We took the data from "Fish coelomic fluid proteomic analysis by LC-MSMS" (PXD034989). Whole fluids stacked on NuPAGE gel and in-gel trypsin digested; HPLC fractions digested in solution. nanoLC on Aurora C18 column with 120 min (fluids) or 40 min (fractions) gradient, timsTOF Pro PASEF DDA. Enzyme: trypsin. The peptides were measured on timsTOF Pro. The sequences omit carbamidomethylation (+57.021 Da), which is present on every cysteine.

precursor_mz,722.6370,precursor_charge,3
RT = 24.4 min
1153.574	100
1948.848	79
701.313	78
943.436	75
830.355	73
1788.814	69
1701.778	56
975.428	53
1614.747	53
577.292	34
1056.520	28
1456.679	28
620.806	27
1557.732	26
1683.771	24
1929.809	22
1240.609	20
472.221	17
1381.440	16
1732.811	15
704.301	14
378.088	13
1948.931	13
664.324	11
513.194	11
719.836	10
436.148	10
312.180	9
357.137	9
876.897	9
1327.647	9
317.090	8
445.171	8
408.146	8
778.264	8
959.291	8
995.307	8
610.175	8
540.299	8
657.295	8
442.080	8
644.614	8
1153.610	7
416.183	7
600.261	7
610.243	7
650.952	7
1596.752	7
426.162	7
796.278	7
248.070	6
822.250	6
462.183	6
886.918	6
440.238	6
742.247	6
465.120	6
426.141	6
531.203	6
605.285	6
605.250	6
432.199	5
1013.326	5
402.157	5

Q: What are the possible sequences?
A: GCCSSGTESSPILETCQHR
Probability: 99%

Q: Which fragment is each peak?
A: y2 312.180; y3 440.238; y4 600.261; y5 701.313; y6 830.355; y7 943.436; y7 2+ 472.221; y8 1056.520; y9 1153.574; y9 2+ 577.292; y10 1240.609; y10 2+ 620.806; y11 1327.647; y11 2+ 664.324; y12 1456.679; y13 1557.732; y14 1614.747; y15 1701.778; y16 1788.814; y17 1948.848; b3 378.088; b4 465.120; b10 1013.326; y12-H2O 2+ 719.836; y14-H2O 1596.752; y15-H2O 1683.771; b10-H2O 995.307; CS internal 248.070

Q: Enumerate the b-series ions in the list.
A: b3, b4 and b10.

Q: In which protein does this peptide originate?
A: Complement C5-like (LOC113080098, A0A6P6NIZ7, Carassius auratus), residues 700 to 718 (other genes whose proteins hold it: 1).